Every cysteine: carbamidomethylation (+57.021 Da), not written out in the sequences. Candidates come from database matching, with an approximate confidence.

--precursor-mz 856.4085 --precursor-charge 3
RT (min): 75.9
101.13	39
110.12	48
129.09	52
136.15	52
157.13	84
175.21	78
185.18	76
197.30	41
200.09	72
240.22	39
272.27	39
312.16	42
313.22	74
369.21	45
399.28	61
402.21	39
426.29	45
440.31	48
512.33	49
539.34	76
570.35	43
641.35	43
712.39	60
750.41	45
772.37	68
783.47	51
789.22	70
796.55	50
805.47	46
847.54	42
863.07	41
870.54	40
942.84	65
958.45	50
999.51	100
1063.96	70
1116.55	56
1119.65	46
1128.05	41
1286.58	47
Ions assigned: 175.21 is y1; 312.16 is y2; 399.28 is y3; 200.09 is y3 2+; 512.33 is y4; 641.35 is y5; 772.37 is y6; 1116.55 is y10; 1286.58 is y12; 712.39 is y13 2+; 863.07 is y15 2+; 942.84 is y16 2+; 999.51 is y17 2+; 1063.96 is y18 2+; 1128.05 is y19 2+; 185.18 is b2; 313.22 is b3; 570.35 is b5; 157.13 is a2 or y1-H2O; 805.47 is y14 2+ or b14 2+; 958.45 is b8 or y8; 110.12 is imm. H
First choice: LAQQELCDWHGLGTSVMEISHR - confident, 99%
Modified residues: only the fixed ones
Elemental formula: C109H171N33O35S2
Bonds covered: 15 of 21
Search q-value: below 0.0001

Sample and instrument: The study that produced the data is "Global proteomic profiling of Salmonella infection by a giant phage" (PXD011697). Species of origin: Salmonella phage SPN3US. Digestion enzyme: trypsin. MS/MS acquired on Orbitrap Fusion Lumos. Fragment masses are of low resolution, good to about 0.5 m/z.